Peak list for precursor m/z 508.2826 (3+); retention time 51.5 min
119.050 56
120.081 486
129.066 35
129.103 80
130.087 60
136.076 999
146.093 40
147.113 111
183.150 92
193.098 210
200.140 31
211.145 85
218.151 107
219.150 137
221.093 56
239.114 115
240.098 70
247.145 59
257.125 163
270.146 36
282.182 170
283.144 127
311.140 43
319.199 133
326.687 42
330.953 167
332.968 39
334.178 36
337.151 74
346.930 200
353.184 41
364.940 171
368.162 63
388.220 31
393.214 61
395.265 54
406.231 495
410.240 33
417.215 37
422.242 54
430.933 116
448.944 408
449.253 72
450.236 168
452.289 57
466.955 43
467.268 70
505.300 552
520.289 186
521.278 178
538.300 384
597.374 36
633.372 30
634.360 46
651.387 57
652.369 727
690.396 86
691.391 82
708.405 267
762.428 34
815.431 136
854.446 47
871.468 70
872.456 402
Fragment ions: {"147.113": "y1 +K", "218.151": "y2 +A", "319.199": "y3 +T", "406.231": "y4 +S", "505.300": "y5 +V", "652.369": "y6 +F", "326.687": "y6++", "815.431": "y7 +Y", "872.456": "y8 +G", "257.125": "b2 +QQ", "467.268": "b4 +PL", "538.300": "b5 +A", "651.387": "b6 +L", "708.405": "b7 +G", "871.468": "b8 +Y", "129.103": "y1-H2O", "130.087": "y1-NH3", "200.140": "y2-H2O", "388.220": "y4-H2O", "239.114": "b2-H2O", "240.098": "b2-NH3", "337.151": "b3-NH3", "449.253": "b4-H2O", "450.236": "b4-NH3", "520.289": "b5-H2O", "521.278": "b5-NH3", "633.372": "b6-H2O", "634.360": "b6-NH3", "690.396": "b7-H2O", "854.446": "b8-NH3", "183.150": "internal PL-CO", "193.098": "internal GY-CO", "211.145": "internal PL", "219.150": "internal FV-CO", "221.093": "internal GY", "247.145": "internal FV", "282.182": "internal PLA", "283.144": "internal YF-CO", "311.140": "internal YF", "334.178": "internal LGY", "368.162": "internal GYF", "395.265": "internal PLAL", "410.240": "internal QPLA", "452.289": "internal PLALG", "120.081": "immonium F", "136.076": "immonium Y"}
Plausible peptides:
- QQPLALGYFVSTAK, probability 0.99
Chemical formula: C71H111N17O20
Calculated mass: 1521.8191 Da
Matched intensity: 82%
Cleavages seen: 11 of 13
Precursor neutral mass: 1521.826 Da

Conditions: Species: Homo sapiens. How were the ions fragmented? By HCD.